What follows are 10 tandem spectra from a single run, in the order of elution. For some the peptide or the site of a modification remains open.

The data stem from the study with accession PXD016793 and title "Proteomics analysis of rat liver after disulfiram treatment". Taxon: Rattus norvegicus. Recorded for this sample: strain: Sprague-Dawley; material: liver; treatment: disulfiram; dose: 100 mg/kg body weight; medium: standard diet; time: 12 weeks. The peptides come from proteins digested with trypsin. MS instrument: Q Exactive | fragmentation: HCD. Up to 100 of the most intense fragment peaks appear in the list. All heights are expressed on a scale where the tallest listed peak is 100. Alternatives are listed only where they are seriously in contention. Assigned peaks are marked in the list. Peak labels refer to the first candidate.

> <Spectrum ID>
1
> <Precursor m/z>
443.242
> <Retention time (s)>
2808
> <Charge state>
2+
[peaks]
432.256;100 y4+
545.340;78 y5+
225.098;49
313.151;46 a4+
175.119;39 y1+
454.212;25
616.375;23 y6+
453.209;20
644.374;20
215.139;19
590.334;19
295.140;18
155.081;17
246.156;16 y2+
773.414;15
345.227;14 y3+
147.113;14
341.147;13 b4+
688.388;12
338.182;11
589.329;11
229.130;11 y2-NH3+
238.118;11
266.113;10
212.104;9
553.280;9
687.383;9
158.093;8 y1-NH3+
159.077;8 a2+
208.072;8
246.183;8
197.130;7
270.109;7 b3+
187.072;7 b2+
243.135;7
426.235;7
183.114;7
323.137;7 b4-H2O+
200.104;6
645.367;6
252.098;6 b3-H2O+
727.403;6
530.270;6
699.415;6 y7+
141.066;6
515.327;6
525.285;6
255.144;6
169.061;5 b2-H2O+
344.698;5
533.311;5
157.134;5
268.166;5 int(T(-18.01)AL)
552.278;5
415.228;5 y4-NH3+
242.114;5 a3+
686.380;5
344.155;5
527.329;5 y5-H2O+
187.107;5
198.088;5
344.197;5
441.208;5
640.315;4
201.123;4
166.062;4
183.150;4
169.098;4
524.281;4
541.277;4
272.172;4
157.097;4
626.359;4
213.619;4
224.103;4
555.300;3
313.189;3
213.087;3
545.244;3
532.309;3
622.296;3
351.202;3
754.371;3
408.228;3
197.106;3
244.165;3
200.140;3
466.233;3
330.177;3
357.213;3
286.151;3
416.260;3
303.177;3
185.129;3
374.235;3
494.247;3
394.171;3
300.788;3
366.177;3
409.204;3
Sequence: GET(-18.01)ALSVAR, probability 80% or GE(-18.01)TALSVAR, probability 10%
Localization is not certain.

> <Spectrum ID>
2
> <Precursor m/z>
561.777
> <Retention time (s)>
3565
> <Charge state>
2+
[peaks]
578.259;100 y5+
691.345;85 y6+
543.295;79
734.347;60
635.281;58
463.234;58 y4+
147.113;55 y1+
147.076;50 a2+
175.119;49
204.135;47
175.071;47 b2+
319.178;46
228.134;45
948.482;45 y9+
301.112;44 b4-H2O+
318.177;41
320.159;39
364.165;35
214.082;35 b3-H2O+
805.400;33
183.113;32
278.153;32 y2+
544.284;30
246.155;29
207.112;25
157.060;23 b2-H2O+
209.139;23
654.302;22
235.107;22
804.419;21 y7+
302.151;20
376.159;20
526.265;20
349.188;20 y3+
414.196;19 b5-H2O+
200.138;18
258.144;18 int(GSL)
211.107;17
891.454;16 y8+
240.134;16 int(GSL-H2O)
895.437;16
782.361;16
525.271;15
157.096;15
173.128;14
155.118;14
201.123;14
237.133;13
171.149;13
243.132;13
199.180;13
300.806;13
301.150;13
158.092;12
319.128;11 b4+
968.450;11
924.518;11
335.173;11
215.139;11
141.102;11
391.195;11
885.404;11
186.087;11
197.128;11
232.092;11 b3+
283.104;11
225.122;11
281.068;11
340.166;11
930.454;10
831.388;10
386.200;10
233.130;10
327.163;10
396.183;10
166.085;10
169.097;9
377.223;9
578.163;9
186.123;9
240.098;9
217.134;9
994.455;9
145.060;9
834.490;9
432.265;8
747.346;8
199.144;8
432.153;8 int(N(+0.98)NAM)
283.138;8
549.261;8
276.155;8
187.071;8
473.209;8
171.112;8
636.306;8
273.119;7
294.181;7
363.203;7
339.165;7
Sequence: SSGSLLN(+0.98)NAMK, probability 95%

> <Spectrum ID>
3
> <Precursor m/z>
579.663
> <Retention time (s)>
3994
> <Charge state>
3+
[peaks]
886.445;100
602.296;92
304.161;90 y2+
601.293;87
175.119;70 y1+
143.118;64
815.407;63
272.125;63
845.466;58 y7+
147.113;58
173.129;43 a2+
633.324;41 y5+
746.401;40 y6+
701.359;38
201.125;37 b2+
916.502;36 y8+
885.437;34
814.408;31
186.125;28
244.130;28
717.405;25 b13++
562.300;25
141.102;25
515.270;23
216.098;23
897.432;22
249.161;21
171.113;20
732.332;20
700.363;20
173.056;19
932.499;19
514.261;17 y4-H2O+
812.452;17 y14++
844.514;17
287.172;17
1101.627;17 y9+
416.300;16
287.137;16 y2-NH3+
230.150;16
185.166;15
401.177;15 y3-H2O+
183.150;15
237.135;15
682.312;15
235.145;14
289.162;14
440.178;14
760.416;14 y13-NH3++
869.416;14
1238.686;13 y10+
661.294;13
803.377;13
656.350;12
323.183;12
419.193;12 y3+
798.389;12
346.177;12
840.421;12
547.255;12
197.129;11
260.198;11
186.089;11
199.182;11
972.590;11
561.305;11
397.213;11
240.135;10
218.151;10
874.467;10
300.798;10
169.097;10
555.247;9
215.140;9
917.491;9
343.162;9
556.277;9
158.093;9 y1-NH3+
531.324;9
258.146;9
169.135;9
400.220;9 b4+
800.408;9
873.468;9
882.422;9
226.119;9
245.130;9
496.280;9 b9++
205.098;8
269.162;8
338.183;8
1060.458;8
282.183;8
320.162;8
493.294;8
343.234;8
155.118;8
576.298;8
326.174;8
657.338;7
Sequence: LSQAVHK(+57.02)AVLTLDER, probability 70%

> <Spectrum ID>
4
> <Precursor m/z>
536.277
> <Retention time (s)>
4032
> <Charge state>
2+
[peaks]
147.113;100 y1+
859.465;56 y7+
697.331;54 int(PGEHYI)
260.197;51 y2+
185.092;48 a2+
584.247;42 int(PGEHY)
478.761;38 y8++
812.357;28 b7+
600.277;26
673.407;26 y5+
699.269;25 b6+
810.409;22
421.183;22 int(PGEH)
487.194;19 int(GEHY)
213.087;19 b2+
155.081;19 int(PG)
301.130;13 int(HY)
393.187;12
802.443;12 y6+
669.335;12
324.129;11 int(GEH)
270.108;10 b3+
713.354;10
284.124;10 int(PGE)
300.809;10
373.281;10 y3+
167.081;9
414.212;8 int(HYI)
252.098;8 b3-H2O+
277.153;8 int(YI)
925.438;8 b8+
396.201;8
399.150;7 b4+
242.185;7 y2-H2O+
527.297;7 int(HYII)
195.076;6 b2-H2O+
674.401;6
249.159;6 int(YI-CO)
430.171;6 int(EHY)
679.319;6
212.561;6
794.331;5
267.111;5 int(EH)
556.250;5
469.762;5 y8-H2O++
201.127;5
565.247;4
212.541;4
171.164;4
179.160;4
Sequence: DPGEHYIIK, probability 99%

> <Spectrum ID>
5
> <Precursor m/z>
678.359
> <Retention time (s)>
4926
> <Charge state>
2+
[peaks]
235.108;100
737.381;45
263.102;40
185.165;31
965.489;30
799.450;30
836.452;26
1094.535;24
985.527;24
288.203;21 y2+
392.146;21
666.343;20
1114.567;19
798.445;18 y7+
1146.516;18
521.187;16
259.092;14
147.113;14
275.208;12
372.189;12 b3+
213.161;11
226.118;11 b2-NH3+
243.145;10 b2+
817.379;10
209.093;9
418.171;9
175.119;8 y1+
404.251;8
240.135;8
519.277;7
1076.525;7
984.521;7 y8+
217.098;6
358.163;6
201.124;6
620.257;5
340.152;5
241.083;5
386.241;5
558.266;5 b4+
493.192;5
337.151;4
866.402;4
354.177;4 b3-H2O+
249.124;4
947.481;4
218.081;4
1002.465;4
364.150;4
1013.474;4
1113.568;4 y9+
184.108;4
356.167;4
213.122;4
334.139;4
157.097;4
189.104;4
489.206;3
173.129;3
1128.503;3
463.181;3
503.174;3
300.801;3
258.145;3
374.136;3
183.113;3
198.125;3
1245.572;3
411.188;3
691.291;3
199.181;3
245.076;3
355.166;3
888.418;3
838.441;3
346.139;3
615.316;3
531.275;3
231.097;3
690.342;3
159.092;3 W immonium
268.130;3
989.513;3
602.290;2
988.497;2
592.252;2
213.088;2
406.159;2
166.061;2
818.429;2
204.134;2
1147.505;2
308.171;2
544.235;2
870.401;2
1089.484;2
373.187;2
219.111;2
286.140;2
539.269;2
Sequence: NKEWPANLDLR, probability 65%

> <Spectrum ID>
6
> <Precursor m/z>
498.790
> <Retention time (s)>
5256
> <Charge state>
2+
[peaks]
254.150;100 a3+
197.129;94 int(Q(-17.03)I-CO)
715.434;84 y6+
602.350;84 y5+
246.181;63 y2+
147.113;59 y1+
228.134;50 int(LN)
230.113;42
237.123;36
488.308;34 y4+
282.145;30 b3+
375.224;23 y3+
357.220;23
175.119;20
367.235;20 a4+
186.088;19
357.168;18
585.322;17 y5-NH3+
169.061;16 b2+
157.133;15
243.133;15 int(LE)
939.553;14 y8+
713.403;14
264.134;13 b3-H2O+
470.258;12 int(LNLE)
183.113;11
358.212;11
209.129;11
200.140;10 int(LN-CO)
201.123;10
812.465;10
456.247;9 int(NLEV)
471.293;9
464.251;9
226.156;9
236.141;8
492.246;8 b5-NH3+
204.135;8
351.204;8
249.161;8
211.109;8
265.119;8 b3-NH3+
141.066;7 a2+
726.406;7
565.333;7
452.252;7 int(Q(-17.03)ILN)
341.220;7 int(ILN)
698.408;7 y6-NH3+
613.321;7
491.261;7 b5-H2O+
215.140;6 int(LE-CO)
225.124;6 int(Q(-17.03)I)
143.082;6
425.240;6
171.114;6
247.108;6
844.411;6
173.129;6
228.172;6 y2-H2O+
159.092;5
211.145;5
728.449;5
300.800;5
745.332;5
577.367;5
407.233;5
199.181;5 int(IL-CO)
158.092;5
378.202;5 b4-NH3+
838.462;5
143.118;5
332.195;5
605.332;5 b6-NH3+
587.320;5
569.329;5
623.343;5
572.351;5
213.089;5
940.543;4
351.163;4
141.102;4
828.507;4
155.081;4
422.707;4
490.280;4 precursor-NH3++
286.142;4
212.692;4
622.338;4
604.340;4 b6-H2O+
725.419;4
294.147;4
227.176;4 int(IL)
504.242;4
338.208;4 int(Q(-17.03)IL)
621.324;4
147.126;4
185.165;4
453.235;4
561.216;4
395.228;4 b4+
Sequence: GQ(-17.03)ILNLEVK, probability 65%

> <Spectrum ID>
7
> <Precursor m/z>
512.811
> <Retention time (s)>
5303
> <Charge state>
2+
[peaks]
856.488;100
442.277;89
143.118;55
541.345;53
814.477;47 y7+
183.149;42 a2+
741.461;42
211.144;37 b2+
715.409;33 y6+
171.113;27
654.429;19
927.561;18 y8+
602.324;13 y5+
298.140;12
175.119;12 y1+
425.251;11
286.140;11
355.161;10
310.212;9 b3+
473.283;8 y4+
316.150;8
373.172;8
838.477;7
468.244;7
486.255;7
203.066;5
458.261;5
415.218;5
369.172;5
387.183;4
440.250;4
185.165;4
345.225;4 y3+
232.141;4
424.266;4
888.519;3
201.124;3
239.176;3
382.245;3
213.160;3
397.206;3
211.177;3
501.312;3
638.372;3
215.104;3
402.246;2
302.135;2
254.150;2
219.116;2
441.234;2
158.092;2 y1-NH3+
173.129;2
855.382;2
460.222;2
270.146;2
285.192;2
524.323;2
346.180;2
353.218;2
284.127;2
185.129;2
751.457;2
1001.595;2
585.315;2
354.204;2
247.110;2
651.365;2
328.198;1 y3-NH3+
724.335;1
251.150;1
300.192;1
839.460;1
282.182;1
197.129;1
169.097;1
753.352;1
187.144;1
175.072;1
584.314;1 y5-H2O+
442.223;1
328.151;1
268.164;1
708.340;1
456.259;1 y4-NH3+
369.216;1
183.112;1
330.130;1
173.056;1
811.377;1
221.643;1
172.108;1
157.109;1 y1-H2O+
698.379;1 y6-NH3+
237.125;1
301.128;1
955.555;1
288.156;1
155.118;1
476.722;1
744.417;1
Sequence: PLVLEQGLR, probability 99%

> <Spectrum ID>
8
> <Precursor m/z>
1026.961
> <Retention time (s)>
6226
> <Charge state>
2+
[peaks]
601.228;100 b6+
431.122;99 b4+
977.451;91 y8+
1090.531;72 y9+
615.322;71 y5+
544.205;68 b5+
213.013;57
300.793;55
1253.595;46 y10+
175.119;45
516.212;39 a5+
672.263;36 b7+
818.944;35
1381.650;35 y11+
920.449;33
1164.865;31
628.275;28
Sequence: C(+39.99)TADLGAQYITC(+57.02)TPHYAK, probability 35%

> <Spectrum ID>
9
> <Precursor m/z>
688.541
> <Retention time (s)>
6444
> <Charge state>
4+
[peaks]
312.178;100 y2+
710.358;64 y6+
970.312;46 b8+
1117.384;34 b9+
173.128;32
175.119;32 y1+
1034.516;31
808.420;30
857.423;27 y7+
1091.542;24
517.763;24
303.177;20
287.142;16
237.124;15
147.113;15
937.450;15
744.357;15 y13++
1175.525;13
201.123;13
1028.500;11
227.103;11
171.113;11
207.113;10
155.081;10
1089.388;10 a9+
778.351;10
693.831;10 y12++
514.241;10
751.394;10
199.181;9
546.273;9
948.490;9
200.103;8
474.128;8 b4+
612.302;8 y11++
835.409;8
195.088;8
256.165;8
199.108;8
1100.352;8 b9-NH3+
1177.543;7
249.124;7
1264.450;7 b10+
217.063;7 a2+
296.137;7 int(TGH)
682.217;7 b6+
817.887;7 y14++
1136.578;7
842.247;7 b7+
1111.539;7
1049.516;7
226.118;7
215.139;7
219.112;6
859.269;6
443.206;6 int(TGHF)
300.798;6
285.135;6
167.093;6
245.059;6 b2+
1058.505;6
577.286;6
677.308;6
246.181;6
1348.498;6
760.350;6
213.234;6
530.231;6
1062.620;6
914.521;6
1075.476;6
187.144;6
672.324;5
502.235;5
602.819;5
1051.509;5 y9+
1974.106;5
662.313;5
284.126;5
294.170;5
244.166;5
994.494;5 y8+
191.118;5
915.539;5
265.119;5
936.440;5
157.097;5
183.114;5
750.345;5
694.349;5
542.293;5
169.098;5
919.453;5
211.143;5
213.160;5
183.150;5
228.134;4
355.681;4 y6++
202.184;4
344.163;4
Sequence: C(+39.99)TNDAHC(+57.02)QFFTYATGHFPSVDHR, probability 75%

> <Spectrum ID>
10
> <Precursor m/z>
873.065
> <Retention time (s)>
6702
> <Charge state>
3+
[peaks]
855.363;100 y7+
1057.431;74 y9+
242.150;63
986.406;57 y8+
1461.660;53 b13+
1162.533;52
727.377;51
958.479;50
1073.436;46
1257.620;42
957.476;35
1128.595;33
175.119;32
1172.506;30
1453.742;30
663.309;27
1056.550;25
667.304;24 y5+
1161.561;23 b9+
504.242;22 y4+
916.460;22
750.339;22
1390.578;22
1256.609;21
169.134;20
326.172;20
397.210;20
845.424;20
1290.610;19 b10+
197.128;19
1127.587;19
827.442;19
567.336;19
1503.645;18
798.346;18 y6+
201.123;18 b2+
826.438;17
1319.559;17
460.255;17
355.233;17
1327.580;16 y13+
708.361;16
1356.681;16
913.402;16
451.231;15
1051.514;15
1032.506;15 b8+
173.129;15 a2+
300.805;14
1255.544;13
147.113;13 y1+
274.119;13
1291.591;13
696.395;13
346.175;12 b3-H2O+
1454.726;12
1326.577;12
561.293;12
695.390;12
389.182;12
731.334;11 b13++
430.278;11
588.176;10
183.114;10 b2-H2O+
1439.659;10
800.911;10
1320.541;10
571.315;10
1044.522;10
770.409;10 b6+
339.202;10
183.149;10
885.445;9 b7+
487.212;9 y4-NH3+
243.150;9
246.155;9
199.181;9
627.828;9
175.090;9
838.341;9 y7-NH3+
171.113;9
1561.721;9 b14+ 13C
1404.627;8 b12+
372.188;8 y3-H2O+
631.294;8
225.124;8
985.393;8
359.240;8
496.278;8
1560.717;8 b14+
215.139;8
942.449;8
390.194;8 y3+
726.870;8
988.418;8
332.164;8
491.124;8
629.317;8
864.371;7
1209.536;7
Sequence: VTYLVH(+57.02)DFEEGGGVAMGMYNQDK, probability 70%